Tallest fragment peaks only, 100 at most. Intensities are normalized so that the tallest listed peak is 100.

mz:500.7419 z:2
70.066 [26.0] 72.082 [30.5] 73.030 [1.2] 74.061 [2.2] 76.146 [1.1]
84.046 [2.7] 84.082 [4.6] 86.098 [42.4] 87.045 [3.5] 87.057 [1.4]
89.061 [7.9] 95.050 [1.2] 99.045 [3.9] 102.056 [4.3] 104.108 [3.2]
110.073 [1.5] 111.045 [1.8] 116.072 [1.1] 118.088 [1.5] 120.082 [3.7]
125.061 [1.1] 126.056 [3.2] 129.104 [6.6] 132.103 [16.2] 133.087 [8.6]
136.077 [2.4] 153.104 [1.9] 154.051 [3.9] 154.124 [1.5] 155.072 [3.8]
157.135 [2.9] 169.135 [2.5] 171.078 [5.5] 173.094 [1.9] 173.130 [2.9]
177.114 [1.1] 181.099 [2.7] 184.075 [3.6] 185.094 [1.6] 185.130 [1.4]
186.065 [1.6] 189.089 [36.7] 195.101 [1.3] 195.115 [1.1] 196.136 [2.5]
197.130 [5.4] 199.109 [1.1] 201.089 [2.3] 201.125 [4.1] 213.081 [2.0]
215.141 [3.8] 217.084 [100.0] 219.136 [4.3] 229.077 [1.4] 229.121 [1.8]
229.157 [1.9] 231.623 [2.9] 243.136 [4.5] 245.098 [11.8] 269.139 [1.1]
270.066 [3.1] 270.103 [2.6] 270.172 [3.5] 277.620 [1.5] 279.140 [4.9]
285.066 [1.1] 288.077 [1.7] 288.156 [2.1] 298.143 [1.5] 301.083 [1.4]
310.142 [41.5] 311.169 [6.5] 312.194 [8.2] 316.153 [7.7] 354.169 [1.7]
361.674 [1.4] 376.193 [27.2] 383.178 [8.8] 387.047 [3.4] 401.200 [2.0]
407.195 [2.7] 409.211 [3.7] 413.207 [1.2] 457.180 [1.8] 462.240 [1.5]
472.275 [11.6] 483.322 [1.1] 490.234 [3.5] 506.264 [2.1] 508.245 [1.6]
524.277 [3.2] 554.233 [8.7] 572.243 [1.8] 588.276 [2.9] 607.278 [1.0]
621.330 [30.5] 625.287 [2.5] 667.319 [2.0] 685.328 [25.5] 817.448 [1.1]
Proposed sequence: SEVPPDPM(+15.99)L (prob. 99%)
Monoisotopic mass: 999.4583 Da
Precursor mass error: +10.9 ppm
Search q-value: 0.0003
Measured neutral mass: 999.469 Da
Residues the ladder does not order: S1-E2, P5-D6
Fragment ions:
70.07	imm. P
72.08	imm. V
84.05	imm. E-H2O
86.10	imm. L/I
102.06	imm. E
132.10	y1
169.14	int. VP-CO
189.09	a2
195.12	int. PP
197.13	int. VP
201.13	int. EV-CO
215.14	y2-CH4SO
217.08	b2
229.12	int. EV
245.10	int. PM(+15.99)
279.14	y2
288.16	a3
298.14	b3-H2O
310.14	int. PPD
312.19	y3-CH4SO
316.15	b3
376.19	y3
407.20	int. PPDP
409.21	int. VPPD
413.21	b4
457.18	int. PDPM(+15.99)
524.28	y5-CH4SO
554.23	int. PPDPM(+15.99)
588.28	y5
607.28	b6-H2O
621.33	y6-CH4SO
625.29	b6
667.32	y6-H2O
685.33	y6

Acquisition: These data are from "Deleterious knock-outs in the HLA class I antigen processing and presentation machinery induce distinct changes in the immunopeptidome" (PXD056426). The analysed material came from Homo sapiens. Experimental condition: strain: HAP1; material: cultured cells; extract: HLA class I immunopeptides (W6/32 immunoprecipitation). Note that the peptides were measured with no protease digestion. MS/MS on Q Exactive HF, fragmentation by HCD.